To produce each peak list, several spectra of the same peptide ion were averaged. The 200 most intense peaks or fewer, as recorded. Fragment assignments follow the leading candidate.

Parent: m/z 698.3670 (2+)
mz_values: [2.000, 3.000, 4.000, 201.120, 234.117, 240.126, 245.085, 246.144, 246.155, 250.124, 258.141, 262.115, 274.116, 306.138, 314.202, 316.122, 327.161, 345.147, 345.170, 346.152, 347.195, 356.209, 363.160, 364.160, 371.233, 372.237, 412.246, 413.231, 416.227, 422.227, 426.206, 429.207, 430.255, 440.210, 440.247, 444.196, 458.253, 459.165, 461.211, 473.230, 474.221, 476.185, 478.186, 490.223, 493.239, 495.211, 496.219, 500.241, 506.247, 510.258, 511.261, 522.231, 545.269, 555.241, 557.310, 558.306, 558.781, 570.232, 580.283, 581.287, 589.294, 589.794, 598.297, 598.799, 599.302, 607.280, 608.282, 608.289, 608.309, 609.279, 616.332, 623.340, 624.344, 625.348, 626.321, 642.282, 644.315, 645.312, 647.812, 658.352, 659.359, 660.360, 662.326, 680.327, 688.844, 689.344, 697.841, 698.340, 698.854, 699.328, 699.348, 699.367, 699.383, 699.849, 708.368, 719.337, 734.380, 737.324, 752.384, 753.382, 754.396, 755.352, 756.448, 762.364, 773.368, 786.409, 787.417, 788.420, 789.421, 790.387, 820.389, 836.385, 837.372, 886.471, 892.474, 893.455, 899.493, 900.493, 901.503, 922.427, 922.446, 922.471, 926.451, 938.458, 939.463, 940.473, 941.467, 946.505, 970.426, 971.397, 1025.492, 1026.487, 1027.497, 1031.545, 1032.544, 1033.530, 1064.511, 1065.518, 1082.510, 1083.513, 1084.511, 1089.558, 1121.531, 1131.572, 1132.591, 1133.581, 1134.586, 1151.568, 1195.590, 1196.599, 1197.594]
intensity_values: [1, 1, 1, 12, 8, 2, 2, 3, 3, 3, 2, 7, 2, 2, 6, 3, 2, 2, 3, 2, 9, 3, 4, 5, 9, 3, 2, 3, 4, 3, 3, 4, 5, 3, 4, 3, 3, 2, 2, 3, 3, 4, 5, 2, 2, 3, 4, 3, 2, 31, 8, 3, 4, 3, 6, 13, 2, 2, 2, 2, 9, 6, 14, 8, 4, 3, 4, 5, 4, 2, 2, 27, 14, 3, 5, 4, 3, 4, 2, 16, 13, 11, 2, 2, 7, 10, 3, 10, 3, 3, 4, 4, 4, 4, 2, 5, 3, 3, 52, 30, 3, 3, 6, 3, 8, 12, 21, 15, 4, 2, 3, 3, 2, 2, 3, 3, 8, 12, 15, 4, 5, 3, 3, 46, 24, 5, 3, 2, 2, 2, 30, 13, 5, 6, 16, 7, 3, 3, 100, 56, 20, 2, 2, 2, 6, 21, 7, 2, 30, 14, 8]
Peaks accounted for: 246.155 = y2, 347.195 = y3, 510.258 = y4, 623.340 = y5, 752.384 = y6, 938.458 = y7, 1025.492 = y8, 1082.510 = y9, 1195.590 = y10, 598.297 = y10++, 201.120 = b2, 314.202 = b3, 458.253 = b5, 773.368 = b7, 493.239 = y4-NH3, 734.380 = y6-H2O, 461.211 = y7-NH3++, 1064.511 = y9-H2O, 589.294 = y10-H2O++, 440.247 = b5-H2O, 626.321 = b6-H2O, 755.352 = b7-H2O, 430.255 = a5, 689.344 = prec-H2O++, 240.126 = int IGS-H2O, 258.141 = int IGS, 274.116 = int SW, 316.122 = int WE, 429.207 = int WEL, 511.261 = y4 isotope, 589.794 = y10-H2O++ isotope, 598.799 = y10++ isotope, 599.302 = y10++ 2nd isotope, 624.344 = y5 isotope, 625.348 = y5 2nd isotope, 753.382 = y6 isotope, 754.396 = y6 2nd isotope, 939.463 = y7 isotope, 940.473 = y7 2nd isotope, 941.467 = y7 3rd isotope, 1026.487 = y8 isotope, 1027.497 = y8 2nd isotope, 1065.518 = y9-H2O isotope, 1083.513 = y9 isotope, 1084.511 = y9 2nd isotope, 1196.599 = y10 isotope, 1197.594 = y10 2nd isotope
Peptide call: SLIGSWELYTAR
Estimated confidence: 99%
Modified residues: none
Intensity explained: 58%

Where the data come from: Organism(s): Zea mays. Note that fragmentation was by CID.